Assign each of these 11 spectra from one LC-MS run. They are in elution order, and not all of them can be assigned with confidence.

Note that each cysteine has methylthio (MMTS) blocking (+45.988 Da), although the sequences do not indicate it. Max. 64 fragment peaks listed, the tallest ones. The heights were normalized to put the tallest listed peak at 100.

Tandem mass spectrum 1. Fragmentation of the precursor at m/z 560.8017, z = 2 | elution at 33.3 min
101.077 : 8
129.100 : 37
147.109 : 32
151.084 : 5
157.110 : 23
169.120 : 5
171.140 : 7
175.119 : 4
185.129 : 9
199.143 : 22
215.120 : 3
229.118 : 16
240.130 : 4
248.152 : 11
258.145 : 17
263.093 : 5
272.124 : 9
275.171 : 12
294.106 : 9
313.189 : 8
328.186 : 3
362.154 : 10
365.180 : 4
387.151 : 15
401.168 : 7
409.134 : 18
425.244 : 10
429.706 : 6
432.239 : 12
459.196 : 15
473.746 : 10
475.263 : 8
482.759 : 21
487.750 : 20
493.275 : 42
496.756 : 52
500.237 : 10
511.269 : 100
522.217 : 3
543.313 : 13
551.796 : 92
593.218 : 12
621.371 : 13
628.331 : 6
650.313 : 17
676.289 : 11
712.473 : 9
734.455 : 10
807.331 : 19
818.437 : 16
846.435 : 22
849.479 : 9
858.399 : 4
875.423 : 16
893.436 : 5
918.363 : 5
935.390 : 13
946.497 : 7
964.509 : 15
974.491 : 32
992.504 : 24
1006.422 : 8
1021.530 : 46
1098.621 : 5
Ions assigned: -
Candidate sequences: no peptide assigned

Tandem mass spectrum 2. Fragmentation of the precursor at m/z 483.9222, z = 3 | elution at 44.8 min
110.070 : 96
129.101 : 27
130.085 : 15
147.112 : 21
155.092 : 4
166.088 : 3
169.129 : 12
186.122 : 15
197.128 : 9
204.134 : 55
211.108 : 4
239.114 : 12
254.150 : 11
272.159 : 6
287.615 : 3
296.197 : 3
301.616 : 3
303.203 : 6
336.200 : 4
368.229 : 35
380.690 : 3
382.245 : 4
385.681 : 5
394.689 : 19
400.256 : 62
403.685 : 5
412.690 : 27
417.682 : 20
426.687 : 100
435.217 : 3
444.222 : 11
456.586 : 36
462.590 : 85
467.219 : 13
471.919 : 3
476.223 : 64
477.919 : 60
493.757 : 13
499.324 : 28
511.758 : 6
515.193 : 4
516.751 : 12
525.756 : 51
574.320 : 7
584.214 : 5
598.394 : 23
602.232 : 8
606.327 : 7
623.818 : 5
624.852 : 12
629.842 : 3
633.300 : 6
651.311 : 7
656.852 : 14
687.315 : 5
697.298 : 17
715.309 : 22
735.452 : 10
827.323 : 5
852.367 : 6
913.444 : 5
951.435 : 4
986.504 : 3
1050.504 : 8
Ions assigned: [(147.112, "y1 +K"), (204.134, "y2 +G"), (303.203, "y3 +V"), (400.256, "y4 +P"), (499.324, "y5 +V"), (598.394, "y6 +V"), (735.452, "y7 +H"), (368.229, "y7²⁺"), (606.327, "y11²⁺"), (656.852, "y12²⁺ +T"), (239.114, "b2 +HT"), (515.193, "b4 +M(+15.99)E"), (301.616, "b5²⁺ +S"), (715.309, "b6 +L"), (852.367, "b7 +H"), (426.687, "b7²⁺"), (951.435, "b8 +V"), (476.223, "b8²⁺"), (1050.504, "b9 +V"), (525.756, "b9²⁺"), (623.818, "b11²⁺ +PV"), (129.101, "y1-H2O"), (130.085, "y1-NH3"), (186.122, "y2-H2O"), (382.245, "y4-H2O"), (624.852, "y12-CH4SO²⁺"), (584.214, "b5-H2O"), (651.311, "b6-CH4SO"), (697.298, "b6-H2O"), (417.682, "b7-H2O²⁺"), (467.219, "b8-H2O²⁺"), (986.504, "b9-CH4SO"), (516.751, "b9-H2O²⁺"), (687.315, "a6"), (462.590, "precursor-CH4SO³⁺"), (477.919, "precursor-H2O³⁺"), (197.128, "int(VP)"), (254.150, "int(PVG)"), (296.197, "int(VVP)"), (110.070, "immonium H")]
Candidate sequences: {"HTM(+15.99)ESLHVVPVGK": 0.75}

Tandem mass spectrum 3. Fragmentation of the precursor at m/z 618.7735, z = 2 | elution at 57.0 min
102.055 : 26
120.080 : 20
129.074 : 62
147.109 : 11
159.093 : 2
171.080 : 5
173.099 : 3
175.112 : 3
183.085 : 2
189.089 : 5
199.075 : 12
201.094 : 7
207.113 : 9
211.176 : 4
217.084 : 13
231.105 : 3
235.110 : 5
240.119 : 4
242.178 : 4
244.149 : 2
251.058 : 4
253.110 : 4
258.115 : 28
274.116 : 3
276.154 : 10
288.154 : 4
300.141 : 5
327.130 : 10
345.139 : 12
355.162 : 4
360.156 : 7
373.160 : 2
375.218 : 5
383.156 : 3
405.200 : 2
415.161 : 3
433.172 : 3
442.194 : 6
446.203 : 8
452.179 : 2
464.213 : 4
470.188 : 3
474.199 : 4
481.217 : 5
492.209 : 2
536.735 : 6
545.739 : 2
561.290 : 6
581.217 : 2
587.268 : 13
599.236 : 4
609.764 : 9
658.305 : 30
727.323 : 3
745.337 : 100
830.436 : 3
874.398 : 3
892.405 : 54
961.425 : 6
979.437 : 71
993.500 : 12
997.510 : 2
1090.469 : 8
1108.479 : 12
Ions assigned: [(276.154, "y2 +EK"), (587.268, "y5 +DD(-18.01)V"), (658.305, "y6 +A"), (745.337, "y7 +S"), (892.405, "y8 +F"), (979.437, "y9 +S"), (1108.479, "y10 +E"), (345.139, "b4"), (492.209, "b5 +F"), (727.323, "y7-H2O"), (874.398, "y8-H2O"), (961.425, "y9-H2O"), (481.217, "y9-H2O²⁺"), (1090.469, "y10-H2O"), (545.739, "y10-H2O²⁺"), (327.130, "b4-H2O"), (474.199, "b5-H2O"), (464.213, "a5"), (609.764, "precursor-H2O²⁺"), (189.089, "int(ES-CO)"), (207.113, "int(SF-CO)"), (217.084, "int(ES)"), (235.110, "int(SF)"), (383.156, "int(ADD(-18.01)V)"), (102.055, "immonium E"), (120.080, "immonium F")]
Candidate sequences: {"GAESFSADD(-18.01)VEK": 0.50, "GAESFSAD(-18.01)DVEK": 0.35}

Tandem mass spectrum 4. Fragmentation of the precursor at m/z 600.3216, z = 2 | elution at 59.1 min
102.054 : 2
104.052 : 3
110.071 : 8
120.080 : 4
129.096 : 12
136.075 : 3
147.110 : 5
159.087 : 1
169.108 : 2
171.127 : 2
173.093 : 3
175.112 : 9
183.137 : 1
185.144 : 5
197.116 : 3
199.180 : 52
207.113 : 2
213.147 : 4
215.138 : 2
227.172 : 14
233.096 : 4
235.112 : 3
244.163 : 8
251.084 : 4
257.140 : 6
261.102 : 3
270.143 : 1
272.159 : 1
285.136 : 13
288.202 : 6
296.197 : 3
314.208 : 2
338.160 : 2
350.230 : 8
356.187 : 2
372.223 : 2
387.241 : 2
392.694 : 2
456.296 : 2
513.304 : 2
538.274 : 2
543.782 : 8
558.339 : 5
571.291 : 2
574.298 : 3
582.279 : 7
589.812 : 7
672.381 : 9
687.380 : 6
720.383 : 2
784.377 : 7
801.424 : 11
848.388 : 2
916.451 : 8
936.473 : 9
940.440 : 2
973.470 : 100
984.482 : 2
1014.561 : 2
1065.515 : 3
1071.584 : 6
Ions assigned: [(288.202, "y2 +IR"), (558.339, "y5 +GNV"), (672.381, "y6 +N"), (801.424, "y7 +E"), (916.451, "y8 +D"), (973.470, "y9 +G"), (543.782, "y10²⁺ +I"), (199.180, "a2"), (102.054, "immonium E")]
Candidate sequences: {"LIGDENGNVIR": 0.99}

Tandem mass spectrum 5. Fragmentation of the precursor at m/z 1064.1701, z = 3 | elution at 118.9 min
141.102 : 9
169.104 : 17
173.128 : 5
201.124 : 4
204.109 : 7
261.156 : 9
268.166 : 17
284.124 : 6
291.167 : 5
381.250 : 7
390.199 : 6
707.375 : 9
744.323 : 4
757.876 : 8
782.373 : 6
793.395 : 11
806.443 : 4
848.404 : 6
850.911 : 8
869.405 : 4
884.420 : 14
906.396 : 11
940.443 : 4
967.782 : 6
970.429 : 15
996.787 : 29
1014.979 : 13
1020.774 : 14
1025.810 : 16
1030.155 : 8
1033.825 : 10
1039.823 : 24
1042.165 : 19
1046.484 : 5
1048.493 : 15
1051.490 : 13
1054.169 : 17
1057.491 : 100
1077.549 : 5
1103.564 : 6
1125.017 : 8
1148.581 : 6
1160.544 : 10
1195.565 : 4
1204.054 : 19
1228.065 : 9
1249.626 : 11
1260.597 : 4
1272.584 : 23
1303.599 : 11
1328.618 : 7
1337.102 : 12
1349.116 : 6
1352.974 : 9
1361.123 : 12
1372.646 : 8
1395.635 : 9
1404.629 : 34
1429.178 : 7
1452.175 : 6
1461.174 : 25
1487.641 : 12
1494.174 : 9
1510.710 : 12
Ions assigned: [(291.167, "y3 +SGK"), (1077.549, "y10"), (1148.581, "y11 +A"), (1249.626, "y12 +T"), (757.876, "y14²⁺ +HQ"), (793.395, "y15²⁺ +A"), (850.911, "y16²⁺ +D"), (1125.017, "y21²⁺"), (1160.544, "y22²⁺ +A"), (1204.054, "y23²⁺ +S"), (1272.584, "y24²⁺ +H"), (1337.102, "y25²⁺ +E"), (967.782, "y27³⁺ +DL"), (996.787, "y28³⁺ +S"), (201.124, "b2 +TV"), (782.373, "b7"), (869.405, "b8 +S"), (940.443, "b9 +A"), (906.396, "b17²⁺"), (970.429, "b18²⁺ +Q"), (1228.065, "b23²⁺"), (173.128, "a2"), (1057.491, "precursor-H2O³⁺")]
Candidate sequences: {"TVSDLEHSASQAFDDAHQTATELKDEASGK at M+2": 0.90}

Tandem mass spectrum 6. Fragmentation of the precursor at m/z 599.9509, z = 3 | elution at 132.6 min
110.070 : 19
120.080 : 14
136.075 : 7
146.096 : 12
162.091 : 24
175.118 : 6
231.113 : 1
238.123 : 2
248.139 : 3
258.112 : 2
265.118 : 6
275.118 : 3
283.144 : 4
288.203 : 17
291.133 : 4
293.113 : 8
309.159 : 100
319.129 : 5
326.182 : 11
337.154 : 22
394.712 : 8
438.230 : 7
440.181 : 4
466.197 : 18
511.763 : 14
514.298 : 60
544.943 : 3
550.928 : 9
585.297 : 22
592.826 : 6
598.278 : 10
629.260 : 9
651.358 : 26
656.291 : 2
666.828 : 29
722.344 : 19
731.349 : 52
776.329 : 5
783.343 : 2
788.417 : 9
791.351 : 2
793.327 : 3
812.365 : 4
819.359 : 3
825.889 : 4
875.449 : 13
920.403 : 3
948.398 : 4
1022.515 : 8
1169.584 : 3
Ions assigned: [(175.118, "y1 +R"), (288.203, "y2 +L"), (514.298, "y4 +PE"), (651.358, "y5 +H"), (326.182, "y5²⁺"), (788.417, "y6 +H"), (394.712, "y6²⁺"), (875.449, "y7 +S"), (438.230, "y7²⁺"), (1022.515, "y8 +F"), (511.763, "y8²⁺"), (1169.584, "y9 +F"), (585.297, "y9²⁺"), (666.828, "y10²⁺ +Y"), (731.349, "y11²⁺ +E"), (337.154, "b2 +(+26.02)-FY"), (466.197, "b3 +E"), (629.260, "b4 +Y"), (776.329, "b5 +F"), (812.365, "b12²⁺"), (722.344, "y11-H2O²⁺"), (146.096, "a1"), (309.159, "a2"), (265.118, "int(YE-CO)"), (293.113, "int(YE)"), (440.181, "int(EYF)"), (110.070, "immonium H"), (120.080, "immonium F"), (136.075, "immonium Y")]
Candidate sequences: {"(+26.02)-FYEYFFSHHPELR": 0.75}

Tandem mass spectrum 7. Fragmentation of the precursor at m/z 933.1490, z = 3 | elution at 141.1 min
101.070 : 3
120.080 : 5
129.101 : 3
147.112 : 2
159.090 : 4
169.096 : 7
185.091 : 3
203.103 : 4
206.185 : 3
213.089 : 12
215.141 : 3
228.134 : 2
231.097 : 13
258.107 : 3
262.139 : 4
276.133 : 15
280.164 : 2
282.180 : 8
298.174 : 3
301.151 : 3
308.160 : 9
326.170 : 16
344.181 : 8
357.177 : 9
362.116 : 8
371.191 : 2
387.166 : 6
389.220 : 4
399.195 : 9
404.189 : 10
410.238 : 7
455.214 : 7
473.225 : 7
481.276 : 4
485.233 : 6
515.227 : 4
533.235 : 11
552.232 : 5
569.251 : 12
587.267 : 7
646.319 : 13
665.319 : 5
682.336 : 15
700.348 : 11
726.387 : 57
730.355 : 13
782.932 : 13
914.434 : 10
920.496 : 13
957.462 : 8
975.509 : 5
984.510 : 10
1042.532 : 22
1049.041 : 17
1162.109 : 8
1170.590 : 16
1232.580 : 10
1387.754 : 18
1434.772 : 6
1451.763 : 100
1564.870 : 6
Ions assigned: [(147.112, "y1 +K"), (262.139, "y2 +D"), (399.195, "y3 +H"), (730.355, "y6 +AM(+15.99)L"), (1042.532, "y9 +AQL"), (1170.590, "y10 +Q"), (1451.763, "y13 +PAL"), (726.387, "y13²⁺"), (1564.870, "y14 +I"), (782.932, "y14²⁺"), (920.496, "y16²⁺ +FQ"), (984.510, "y17²⁺ +Q"), (1049.041, "y18²⁺ +E"), (231.097, "b2 +ET"), (344.181, "b3 +I"), (473.225, "b4 +E"), (587.267, "b5 +N"), (700.348, "b6 +I"), (957.462, "b8 +EQ"), (1232.580, "b10 +FQ"), (129.101, "y1-H2O"), (975.509, "y17-H2O²⁺"), (213.089, "b2-H2O"), (326.170, "b3-H2O"), (455.214, "b4-H2O"), (569.251, "b5-H2O"), (682.336, "b6-H2O"), (203.103, "a2"), (169.096, "int(PA)"), (228.134, "int(NI)"), (258.107, "int(EQ)"), (276.133, "int(QF)"), (282.180, "int(IPA)"), (357.177, "int(IEN)"), (371.191, "int(IEQ)"), (389.220, "int(FQI)"), (404.189, "int(QFQ)"), (410.238, "int(QIPA)"), (481.276, "int(PALQA)"), (485.233, "int(NIEQ)"), (533.235, "int(EQFQ)"), (101.070, "immonium Q"), (120.080, "immonium F")]
Candidate sequences: {"ETIENIEQFQIPALQAQLAM(+15.99)LHDK at M+1": 0.99}

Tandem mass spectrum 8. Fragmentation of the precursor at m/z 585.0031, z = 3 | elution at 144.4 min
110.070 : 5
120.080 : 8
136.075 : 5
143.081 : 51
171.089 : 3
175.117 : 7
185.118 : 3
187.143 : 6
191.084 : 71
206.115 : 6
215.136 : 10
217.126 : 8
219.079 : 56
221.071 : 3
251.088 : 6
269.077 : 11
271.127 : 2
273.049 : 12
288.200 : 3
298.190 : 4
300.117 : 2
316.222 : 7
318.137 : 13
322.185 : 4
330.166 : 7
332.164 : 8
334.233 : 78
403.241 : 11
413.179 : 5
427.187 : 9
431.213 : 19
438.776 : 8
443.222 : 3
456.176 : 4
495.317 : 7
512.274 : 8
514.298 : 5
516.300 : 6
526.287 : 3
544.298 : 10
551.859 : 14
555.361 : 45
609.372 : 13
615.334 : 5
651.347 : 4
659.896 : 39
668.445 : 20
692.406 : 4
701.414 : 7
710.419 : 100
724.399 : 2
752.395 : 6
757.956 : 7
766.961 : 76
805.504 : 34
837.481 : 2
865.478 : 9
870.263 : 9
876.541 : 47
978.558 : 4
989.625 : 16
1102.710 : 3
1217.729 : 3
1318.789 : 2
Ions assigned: [(175.117, "y1 +R"), (288.200, "y2 +L"), (555.361, "y5 +PAV"), (668.445, "y6 +L"), (805.504, "y7 +H"), (876.541, "y8 +A"), (438.776, "y8²⁺"), (989.625, "y9 +I"), (495.317, "y9²⁺"), (1102.710, "y10 +L"), (551.859, "y10²⁺"), (1217.729, "y11 +D"), (609.372, "y11²⁺"), (1318.789, "y12 +T"), (659.896, "y12²⁺"), (710.419, "y13²⁺ +T"), (766.961, "y14²⁺ +I"), (219.079, "b2 +SM"), (332.164, "b3 +I"), (701.414, "y13-H2O²⁺"), (757.956, "y14-H2O²⁺"), (191.084, "a2"), (322.185, "int(IAH)"), (330.166, "int(TDL)"), (431.213, "int(ITTD)"), (110.070, "immonium H")]
Candidate sequences: {"SMITTDLIAHLPAVLR at M+2": 0.99}

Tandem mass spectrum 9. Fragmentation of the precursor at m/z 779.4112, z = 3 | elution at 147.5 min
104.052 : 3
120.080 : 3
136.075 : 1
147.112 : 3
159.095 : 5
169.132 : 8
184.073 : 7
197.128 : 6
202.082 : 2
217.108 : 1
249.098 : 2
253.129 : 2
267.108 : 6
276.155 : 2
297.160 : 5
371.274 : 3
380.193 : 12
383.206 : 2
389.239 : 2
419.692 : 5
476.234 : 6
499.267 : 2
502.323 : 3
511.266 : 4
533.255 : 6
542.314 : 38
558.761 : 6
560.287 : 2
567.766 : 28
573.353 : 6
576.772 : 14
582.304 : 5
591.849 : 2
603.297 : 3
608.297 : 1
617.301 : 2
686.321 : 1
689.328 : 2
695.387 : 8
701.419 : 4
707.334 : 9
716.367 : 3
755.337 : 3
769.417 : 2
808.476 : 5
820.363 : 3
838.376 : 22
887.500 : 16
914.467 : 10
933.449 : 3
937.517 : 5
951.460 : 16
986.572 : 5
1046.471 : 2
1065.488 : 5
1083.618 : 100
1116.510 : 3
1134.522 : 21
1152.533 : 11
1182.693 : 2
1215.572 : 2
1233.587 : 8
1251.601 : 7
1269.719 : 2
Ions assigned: [(147.112, "y1 +K"), (276.155, "y2 +E"), (389.239, "y3 +L"), (502.323, "y4 +L"), (701.419, "y6 +QA"), (887.500, "y7 +W"), (986.572, "y8 +V"), (1083.618, "y9 +P"), (542.314, "y9²⁺"), (1182.693, "y10 +V"), (591.849, "y10²⁺"), (1269.719, "y11 +S"), (267.108, "b2 +EH"), (380.193, "b3 +L"), (707.334, "b6 +PTE"), (838.376, "b7 +M"), (419.692, "b7²⁺"), (951.460, "b8 +L"), (476.234, "b8²⁺"), (533.255, "b9²⁺ +N"), (1152.533, "b10 +S"), (576.772, "b10²⁺"), (1251.601, "b11 +V"), (249.098, "b2-H2O"), (560.287, "b5-H2O"), (689.328, "b6-H2O"), (820.363, "b7-H2O"), (933.449, "b8-H2O"), (1134.522, "b10-H2O"), (567.766, "b10-H2O²⁺"), (1233.587, "b11-H2O"), (617.301, "b11-H2O²⁺"), (169.132, "int(VP-CO)"), (184.073, "int(NS-H2O)"), (197.128, "int(VP)"), (202.082, "int(NS)"), (383.206, "int(PVW)"), (499.267, "int(WQAL)"), (511.266, "int(PVWQ)"), (582.304, "int(PVWQA)"), (686.321, "int(PTEMLN)"), (695.387, "int(PVWQAL)"), (104.052, "immonium M")]
Candidate sequences: {"EHLPTEMLNSVPVWQALLEK at M+2": 0.99}

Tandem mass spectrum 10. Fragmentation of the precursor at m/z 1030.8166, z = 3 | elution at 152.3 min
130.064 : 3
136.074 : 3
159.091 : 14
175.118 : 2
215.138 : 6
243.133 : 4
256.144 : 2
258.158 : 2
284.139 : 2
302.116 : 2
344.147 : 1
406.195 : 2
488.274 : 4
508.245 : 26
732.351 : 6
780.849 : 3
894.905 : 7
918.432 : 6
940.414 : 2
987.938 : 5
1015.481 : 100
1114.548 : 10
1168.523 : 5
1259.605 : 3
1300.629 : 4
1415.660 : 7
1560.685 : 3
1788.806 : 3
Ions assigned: [(175.118, "y1 +R"), (488.274, "y4 +AIE"), (732.351, "y6 +ED"), (918.432, "y7 +W"), (1015.481, "y8 +P"), (508.245, "y8²⁺"), (1114.548, "y9 +V"), (1300.629, "y10 +W"), (1415.660, "y11 +D"), (243.133, "b2 +EI"), (406.195, "b3 +Y"), (1259.605, "b11"), (1560.685, "b14 +GED"), (780.849, "b14²⁺"), (1788.806, "b16 +ID"), (894.905, "b16²⁺"), (987.938, "b17²⁺ +W"), (215.138, "a2"), (256.144, "int(PW-CO)"), (284.139, "int(PW)"), (344.147, "int(DID)"), (136.074, "immonium Y"), (159.091, "immonium W")]
Candidate sequences: {"EIYTNPLSHGFGEDIDWVPWEDAIER at M+2": 0.90}

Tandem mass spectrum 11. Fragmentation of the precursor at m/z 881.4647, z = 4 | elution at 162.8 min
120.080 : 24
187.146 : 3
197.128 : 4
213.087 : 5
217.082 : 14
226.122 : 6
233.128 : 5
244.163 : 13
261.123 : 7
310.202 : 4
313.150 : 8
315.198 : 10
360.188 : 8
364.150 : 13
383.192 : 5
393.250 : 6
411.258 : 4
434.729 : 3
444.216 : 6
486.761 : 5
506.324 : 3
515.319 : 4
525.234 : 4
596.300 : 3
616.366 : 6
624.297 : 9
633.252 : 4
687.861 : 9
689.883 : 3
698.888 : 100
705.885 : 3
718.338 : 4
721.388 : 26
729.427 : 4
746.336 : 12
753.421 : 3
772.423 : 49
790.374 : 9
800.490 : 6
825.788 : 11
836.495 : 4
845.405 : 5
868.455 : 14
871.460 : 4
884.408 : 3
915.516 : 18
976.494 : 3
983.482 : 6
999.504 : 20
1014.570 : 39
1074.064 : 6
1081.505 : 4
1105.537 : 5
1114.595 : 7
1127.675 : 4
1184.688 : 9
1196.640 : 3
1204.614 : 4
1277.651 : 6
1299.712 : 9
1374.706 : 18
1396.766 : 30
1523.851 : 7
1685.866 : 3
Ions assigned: [(721.388, "y6"), (868.455, "y7 +F"), (434.729, "y7²⁺"), (1114.595, "y9 +VF"), (1277.651, "y10 +Y"), (1374.706, "y11 +P"), (687.861, "y11²⁺"), (1685.866, "y14 +PDV"), (999.504, "y17²⁺ +PQS"), (790.374, "b7"), (444.216, "b8²⁺ +P"), (1196.640, "b11 +LPV"), (705.885, "b13²⁺ +IT"), (1523.851, "b14 +L"), (1074.064, "b20²⁺"), (983.482, "b9-NH3"), (753.421, "b14-H2O²⁺"), (313.150, "int(PTN)"), (411.258, "int(PVIT)"), (525.234, "int(PQSPD)"), (624.297, "int(PQSPDV)"), (120.080, "immonium F")]
Candidate sequences: {"ADKYPTNPLPVITLPQSPDVPYVFFPVQSYK at M+2": 0.90}

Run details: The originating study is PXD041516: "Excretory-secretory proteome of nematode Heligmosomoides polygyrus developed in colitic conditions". The specimen is from Heligmosomoides polygyrus bakeri. Conditions of this sample: material: excretory-secretory products; time: L4 stage (6 days post infection). Digestion was done with trypsin. Acquisition instrument: LTQ Orbitrap Elite.